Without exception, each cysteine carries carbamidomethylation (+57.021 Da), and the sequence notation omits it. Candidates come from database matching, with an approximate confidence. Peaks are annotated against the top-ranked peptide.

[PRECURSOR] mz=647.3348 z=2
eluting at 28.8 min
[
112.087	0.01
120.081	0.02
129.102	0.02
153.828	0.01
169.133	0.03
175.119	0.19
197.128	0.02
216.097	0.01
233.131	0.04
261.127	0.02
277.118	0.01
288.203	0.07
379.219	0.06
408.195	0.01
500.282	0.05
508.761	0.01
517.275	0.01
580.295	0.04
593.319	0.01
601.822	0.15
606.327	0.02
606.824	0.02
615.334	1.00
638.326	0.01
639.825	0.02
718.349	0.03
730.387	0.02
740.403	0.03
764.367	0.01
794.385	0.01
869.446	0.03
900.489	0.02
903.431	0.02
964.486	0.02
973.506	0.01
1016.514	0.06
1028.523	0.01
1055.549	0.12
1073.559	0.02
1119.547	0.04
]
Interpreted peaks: imm(R-NH3) 112.087 | imm(F) 120.081 | y1 175.119 | b2-CH4SO 197.128 | a2 233.131 | b2 261.127 | y6(2+) 379.219 | b3 408.195 | y4 500.282 | y8-NH3(2+) 508.761 | y8(2+) 517.275 | p-CH4SO(2+) 615.334 | p-H2O(2+) 638.326 | b6-CH4SO 730.387 | y6-NH3 740.403 | b6 794.385 | y7-NH3 869.446 | y8-NH3 1016.514 | b9-CH4SO 1055.549 | b9 1119.547
Sequence: M(ox)LFETRPLDR, probability 0.99
Mods: oxidation on M1
Molecular formula: C56H92N16O17S
Calculated mass: 1292.6547 Da
Share of listed intensity explained: 76%
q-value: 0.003
From protein: Xin actin-binding repeat-containing protein 1 (XIRP1, Q702N8)
Residues whose order the peaks leave open: M1-L2, T5-R6, P7-D9

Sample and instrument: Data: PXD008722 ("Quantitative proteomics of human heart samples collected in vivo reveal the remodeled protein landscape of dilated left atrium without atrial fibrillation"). The sample comes from Homo sapiens. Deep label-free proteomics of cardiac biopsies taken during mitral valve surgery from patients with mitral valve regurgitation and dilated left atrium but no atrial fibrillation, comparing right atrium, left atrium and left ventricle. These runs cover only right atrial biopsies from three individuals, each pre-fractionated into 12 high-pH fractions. Recorded for this sample: material: right atrium biopsy; clinical group: mitral valve regurgitation; fraction: 12. Digestion was done with trypsin. Fragmentation was carried out by HCD, with Q Exactive as the instrument.